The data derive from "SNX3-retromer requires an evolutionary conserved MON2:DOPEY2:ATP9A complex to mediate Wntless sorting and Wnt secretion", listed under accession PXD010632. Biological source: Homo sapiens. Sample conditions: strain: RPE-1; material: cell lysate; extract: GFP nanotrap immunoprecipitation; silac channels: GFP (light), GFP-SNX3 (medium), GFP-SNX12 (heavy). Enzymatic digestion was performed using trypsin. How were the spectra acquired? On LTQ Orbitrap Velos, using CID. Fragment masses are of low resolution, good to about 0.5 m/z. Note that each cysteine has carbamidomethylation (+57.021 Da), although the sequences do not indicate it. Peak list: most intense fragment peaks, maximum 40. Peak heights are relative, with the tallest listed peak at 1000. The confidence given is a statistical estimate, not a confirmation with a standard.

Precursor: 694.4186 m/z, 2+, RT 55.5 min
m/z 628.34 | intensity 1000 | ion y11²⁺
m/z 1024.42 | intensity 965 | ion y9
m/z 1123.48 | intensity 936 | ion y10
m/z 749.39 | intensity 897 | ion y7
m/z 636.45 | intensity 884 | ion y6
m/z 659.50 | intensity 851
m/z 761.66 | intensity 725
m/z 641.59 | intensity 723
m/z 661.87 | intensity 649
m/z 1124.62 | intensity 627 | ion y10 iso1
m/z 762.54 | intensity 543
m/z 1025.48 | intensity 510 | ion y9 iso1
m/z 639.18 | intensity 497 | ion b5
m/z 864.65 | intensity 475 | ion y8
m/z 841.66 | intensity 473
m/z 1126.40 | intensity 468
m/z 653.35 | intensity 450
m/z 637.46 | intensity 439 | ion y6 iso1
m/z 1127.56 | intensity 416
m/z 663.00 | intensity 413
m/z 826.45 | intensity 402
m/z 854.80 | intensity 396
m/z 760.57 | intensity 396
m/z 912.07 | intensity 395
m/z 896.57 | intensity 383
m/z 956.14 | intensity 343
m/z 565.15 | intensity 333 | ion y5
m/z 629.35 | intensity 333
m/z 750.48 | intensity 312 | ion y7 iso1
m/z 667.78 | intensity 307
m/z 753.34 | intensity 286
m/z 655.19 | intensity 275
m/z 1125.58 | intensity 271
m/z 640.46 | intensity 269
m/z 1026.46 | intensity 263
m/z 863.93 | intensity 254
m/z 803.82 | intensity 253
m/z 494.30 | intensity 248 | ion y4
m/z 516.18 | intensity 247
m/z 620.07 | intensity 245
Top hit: K(+4)K(+4)VCDIAAELAR(+6)
Estimated probability: 0.99
Modified residues: a SILAC label on K1, a SILAC label on K2 and a heavy SILAC label on R12
Chemical formula: C52[13C]6H96[2H]8N18O18S
Theoretical neutral mass: 1386.8200 Da
Mass error: +1.9 ppm
Share of listed intensity explained: 42%
Backbone bonds with an ion: 8 of 11
Taxon: Homo sapiens
Neutral mass: 1386.823 Da
Stretches of unproven order: E9-R12